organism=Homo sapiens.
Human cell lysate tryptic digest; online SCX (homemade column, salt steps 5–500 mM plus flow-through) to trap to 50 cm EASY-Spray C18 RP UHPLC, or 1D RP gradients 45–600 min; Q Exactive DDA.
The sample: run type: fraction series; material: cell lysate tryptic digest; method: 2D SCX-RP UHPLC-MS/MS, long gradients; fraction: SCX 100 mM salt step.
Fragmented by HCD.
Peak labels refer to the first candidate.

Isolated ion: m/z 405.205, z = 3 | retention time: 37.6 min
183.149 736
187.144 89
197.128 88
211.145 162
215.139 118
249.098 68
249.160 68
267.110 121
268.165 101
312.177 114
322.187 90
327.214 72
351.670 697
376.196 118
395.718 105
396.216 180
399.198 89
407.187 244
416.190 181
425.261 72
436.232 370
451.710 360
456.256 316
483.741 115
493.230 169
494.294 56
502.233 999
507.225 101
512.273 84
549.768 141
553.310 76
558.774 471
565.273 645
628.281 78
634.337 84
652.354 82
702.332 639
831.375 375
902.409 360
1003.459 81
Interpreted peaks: 183.149 (a2), 187.144 (int(LT-CO)), 197.128 (int(LT-H2O)), 211.145 (b2), 215.139 (int(LT)), 267.110 (int(Q[Deamidated]H)), 322.187 (y2), 351.670 (y5++), 399.198 (p-H2O+++), 407.187 (y6-H2O++), 416.190 (y6++), 436.232 (y3), 451.710 (y7++), 493.230 (y8-H2O++), 502.233 (y8++), 512.273 (b5), 549.768 (y9-H2O++), 558.774 (y9++), 565.273 (y4), 702.332 (y5), 831.375 (y6), 902.409 (y7), 1003.459 (y8)
Ranking:
1. PLTAQ[Deamidated]HENFR (confidence 99%)
Chemical formula: C53H80N16O17; Calculated mass: 1212.5887 Da; Backbone bonds with an ion: 8 of 9; From protein: Ubiquitin carboxyl-terminal hydrolase isozyme L1 (UCHL1, P09936); Protein positions: 54-63; Protein's organism: Homo sapiens; Stretches of unproven order: F9-R10